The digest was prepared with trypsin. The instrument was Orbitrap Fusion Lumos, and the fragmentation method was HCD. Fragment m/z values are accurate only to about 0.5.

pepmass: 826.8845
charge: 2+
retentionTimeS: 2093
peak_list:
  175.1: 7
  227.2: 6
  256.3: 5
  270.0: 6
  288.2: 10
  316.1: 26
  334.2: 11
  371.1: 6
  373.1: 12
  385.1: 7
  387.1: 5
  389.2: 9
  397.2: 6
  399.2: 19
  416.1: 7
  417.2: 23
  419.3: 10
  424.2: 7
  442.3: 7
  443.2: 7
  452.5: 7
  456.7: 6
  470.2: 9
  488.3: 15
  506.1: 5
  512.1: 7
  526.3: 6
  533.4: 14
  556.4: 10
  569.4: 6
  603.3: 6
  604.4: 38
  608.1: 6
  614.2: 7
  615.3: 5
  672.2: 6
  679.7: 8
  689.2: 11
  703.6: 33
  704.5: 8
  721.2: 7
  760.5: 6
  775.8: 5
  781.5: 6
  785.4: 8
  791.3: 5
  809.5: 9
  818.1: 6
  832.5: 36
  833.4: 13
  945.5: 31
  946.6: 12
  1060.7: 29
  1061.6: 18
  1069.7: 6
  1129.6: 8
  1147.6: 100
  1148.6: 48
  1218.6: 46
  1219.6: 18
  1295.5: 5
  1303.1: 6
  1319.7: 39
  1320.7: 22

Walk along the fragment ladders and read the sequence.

Taking the precursor at m/z 826.8845 with its charge of 2+, we get a neutral mass of 1651.754 Da.

y ions in order from the C-terminus, measured from water plus a proton (19.018):
y1 175.1: +156.1 = R
y2 288.2: +113.1 = L/I
y3 419.3: +131.1 = M
y4 533.4: +114.1 = N
y5 604.4: +71.0 = A
y6 703.6: +99.2 = V
y7 832.5: +128.9 = E
y8 945.5: +113.0 = L/I
y9 1060.7: +115.2 = D
y10 1147.6: +86.9 = S
y11 1218.6: +71.0 = A
y12 1319.7: +101.1 = T
Mass difference, last y ion to MH+: 333.1 = a mass that would fit F + W, or M(+15.99) + W

The b-ion series, read from the N-terminus, with a start of 1.007 (one proton):
b ion 334.2: +333.2 = a mass that would fit F + W, or M(+15.99) + W
b ion 506.1: +171.9 = a mass that would fit A + T, or D + G

Together the steps give [333.2 Da]TASDLEVANMLR, with each open stretch written as its mass. Each L may be isoleucine.

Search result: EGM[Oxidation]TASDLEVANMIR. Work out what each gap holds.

333.2 = EGM[Oxidation] (calculated 333.099)
Peptide mass: 1651.755 Da (calculated).

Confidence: very strong
Fragment ions: 175.1: y1 | 288.2: y2 | 419.3: y3 | 533.4: y4 | 604.4: y5 | 703.6: y6 | 832.5: y7 | 945.5: y8 | 1060.7: y9 | 1147.6: y10 | 1218.6: y11 | 1319.7: y12 | 334.2: b3 | 506.1: b5 | 1129.6: y10-H2O | 316.1: b3-H2O | 417.2: b4-H2O | 488.3: b5-H2O | 818.1: prec-H2O++ | 704.5: y6 iso1 | 833.4: y7 iso1 | 946.6: y8 iso1 | 1061.6: y9 iso1 | 1148.6: y10 iso1 | 1219.6: y11 iso1 | 1320.7: y12 iso1